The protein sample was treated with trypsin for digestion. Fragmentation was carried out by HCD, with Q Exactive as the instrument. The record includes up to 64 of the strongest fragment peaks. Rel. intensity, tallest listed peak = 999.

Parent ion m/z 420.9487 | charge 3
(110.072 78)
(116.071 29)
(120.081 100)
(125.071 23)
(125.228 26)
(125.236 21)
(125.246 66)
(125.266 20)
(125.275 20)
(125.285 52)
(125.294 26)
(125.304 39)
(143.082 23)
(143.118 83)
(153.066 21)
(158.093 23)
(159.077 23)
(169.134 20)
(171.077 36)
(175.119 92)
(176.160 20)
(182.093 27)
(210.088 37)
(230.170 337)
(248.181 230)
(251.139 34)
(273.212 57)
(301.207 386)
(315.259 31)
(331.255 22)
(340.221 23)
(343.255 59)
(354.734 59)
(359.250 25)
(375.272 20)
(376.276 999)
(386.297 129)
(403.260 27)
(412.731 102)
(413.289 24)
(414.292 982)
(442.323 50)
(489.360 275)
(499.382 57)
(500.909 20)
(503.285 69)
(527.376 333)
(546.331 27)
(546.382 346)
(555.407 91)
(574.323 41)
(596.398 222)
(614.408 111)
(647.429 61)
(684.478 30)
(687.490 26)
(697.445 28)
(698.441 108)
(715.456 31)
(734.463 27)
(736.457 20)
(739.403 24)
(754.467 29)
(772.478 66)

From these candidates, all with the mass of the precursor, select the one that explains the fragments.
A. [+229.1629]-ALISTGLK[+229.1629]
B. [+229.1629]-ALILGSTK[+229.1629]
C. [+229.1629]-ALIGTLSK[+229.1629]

A, [+229.1629]-ALISTGLK[+229.1629].

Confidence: 99%
Marked peaks: 376.28 y1+, 414.29 b2+, 301.21 b1+, 546.38 y3+, 230.17 intact tag, 527.38 b3+, 489.36 y2+, 596.40 b4-H2O+, 386.30 a2+, 614.41 b4+, 772.48 b6+, 647.43 y4+, 273.21 a1+, 499.38 a3+, 715.46 b5+, 754.47 b6-H2O+, 697.45 b5-H2O+, 734.46 y5+, 359.25 y1-NH3+, 159.08 internal TG